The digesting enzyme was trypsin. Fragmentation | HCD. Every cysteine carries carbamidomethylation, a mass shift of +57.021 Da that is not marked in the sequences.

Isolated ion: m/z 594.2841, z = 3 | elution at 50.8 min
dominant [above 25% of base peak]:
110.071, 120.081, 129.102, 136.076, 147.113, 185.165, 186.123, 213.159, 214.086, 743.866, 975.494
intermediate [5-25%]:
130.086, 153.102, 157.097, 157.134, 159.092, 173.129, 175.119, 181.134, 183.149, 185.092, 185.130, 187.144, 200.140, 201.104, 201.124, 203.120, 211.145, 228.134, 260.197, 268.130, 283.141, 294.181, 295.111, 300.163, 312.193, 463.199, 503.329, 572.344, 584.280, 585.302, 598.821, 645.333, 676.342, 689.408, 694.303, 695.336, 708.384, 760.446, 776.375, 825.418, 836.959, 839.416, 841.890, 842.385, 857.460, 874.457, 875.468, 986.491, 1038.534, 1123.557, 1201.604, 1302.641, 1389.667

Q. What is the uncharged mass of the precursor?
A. 1779.830 Da, from (m/z − 1.00728) × 3.

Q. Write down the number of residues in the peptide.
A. 14 residues long.

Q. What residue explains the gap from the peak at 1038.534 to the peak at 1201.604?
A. The match is tyrosine (Y): gap 163.070, residue mass 163.063.

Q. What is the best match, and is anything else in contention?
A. FM[+15.9949]PSTYYDAWSLRK
Conf.: 98%

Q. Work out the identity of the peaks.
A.
- y1, 147.113
- y4, 503.329
- y5, 689.408
- y6, 760.446
- y7, 875.468
- y8, 1038.534
- y9, 1201.604
- y10, 1302.641
- y11, 1389.667
- y11++, 695.336
- y12++, 743.866
- b2, 295.111
- y1-H2O, 129.102
- y1-NH3, 130.086
- y3-NH3++, 200.140
- y7-H2O, 857.460
- imm. F, 120.081
- imm. Y, 136.076
- imm. W, 159.092

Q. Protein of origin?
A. Annexin A7 (Anxa7, Q07076, Mus musculus), residues 230 to 243.

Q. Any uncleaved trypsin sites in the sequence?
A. Missed sites: 1, after R13.

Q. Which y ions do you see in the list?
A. y1, y4, y5, y6, y7, y8, y9, y10, y11 and y12.

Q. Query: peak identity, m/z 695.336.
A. The identity of the m/z 695.336 peak is y11++: the last 11 residues (STYYDAWSLRK), charge 2+.